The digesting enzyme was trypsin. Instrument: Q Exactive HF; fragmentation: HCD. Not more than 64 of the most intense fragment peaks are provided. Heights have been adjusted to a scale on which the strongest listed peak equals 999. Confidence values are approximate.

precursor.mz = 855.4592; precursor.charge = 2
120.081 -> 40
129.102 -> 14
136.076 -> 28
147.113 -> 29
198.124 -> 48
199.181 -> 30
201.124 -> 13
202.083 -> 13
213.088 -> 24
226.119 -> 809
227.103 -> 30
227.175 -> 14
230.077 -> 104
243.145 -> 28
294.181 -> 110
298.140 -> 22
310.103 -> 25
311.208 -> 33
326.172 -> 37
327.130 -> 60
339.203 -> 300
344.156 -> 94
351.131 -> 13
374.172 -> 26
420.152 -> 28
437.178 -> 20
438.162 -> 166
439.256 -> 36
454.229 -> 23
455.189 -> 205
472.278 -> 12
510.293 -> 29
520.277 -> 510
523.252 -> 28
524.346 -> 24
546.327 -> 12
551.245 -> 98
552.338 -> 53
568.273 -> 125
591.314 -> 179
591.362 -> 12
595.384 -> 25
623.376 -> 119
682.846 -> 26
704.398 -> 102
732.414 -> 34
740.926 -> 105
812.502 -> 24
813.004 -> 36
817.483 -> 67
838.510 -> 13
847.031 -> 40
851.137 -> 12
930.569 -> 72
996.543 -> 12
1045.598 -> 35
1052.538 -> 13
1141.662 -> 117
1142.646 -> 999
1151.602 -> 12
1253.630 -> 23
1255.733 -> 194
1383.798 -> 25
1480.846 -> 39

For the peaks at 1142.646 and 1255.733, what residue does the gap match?
Difference 113.087, in line with leucine or isoleucine (L/I) (residue mass 113.084).

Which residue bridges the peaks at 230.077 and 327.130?
The difference is 97.053, which corresponds to proline (P), residue mass 97.053.

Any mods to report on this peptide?
Yes. Reportable: deamidation on N7.

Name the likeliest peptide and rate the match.
1. DNPQLPN(+0.98)LLLAPEFK - 99%

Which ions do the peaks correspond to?
m/z 120.081: F immonium
m/z 129.102: y1-18
m/z 147.113: y1
m/z 198.124: internal PQ-28
m/z 199.181: internal LL-28
m/z 202.083: a2
m/z 213.088: internal PN(+0.98)
m/z 226.119: internal PQ
m/z 227.103: internal PE
m/z 227.175: internal LL
m/z 230.077: b2
m/z 294.181: y2
m/z 298.140: internal APE
m/z 310.103: b3-17
m/z 326.172: internal LPN(+0.98)
m/z 327.130: b3
m/z 339.203: internal PQL
m/z 374.172: internal PEF
m/z 437.178: b4-18
m/z 438.162: b4-17
m/z 439.256: internal LPN(+0.98)L
m/z 454.229: internal QLPN(+0.98)
m/z 455.189: b4
m/z 520.277: y4
m/z 551.245: b5-17
m/z 552.338: internal PN(+0.98)LLL
m/z 568.273: b5
m/z 591.314: y5
m/z 623.376: internal PN(+0.98)LLLA
m/z 704.398: y6
m/z 732.414: y13-17(2+)
m/z 740.926: y13(2+)
m/z 817.483: y7
m/z 930.569: y8
m/z 1045.598: y9
m/z 1142.646: y10
m/z 1255.733: y11
m/z 1383.798: y12
m/z 1480.846: y13

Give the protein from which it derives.
6-phosphogluconate dehydrogenase, decarboxylating (gnd, P52208), residues 392 to 406.

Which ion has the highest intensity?
It is y10 at m/z 1142.646: the last 10 residues (PNLLLAPEFK), charge 1+.

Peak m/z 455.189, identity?
For m/z 455.189, the assignment is b4: the first 4 residues (DNPQ), charge 1+.